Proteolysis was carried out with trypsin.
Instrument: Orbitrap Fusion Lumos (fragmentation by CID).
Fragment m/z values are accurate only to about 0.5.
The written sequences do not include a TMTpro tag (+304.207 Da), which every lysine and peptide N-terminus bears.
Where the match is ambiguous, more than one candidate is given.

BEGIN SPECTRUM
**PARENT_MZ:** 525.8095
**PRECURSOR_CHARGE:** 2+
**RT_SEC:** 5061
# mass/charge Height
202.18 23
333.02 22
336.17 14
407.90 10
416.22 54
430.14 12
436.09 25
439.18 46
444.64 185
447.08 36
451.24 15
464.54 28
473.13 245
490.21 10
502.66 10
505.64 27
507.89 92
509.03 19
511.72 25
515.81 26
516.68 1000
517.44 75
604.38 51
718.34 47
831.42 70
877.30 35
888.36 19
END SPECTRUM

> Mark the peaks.
mz,ion
202.18,y3-H2O
333.02,y4
447.08,y5
516.68,prec-H2O++
604.38,b3
718.34,b4
831.42,b5
888.36,b6

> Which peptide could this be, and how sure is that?
SLVNLGGS
Match confidence: firm

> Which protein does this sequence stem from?
Keratin, type II cytoskeletal 1 (KRT1, P04264), residues 66 to 73.

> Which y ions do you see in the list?
y4 and y5.

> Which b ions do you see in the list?
b3, b4, b5 and b6.